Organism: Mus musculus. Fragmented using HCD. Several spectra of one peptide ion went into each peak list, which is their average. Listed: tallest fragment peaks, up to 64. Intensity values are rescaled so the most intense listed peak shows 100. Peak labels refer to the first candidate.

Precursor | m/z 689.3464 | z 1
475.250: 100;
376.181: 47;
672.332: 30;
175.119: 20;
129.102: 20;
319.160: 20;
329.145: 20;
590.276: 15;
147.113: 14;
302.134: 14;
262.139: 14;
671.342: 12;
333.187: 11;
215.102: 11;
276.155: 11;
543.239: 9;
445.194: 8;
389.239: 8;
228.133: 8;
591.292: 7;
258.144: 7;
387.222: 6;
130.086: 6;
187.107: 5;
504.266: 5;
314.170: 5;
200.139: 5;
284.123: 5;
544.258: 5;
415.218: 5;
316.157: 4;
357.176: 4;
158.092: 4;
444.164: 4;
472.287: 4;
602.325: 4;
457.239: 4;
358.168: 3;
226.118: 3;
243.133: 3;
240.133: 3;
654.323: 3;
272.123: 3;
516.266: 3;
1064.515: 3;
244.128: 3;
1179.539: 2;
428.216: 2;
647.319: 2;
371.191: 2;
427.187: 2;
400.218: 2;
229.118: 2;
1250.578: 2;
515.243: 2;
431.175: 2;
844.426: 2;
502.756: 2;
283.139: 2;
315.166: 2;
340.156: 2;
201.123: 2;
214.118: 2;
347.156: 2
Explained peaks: y1-H2O (129.102), y1 (147.113), a2 (187.107), int(VGG) (214.118), b2 (215.102), y2-H2O (244.128), y2 (262.139), int(DVG) (272.123), b3 (314.170), y3 (319.160), int(DVGG) (329.145), y4-H2O (358.168), b4 (371.191), y4 (376.181), a5 (400.218), b5 (428.216), y5-H2O (457.239), y5 (475.250), a6 (515.243), b6 (543.239), y6 (590.276)
Sequence: VDVGGDK [99%]
Intensity explained: 56%
Backbone bonds with an ion: 6 of 6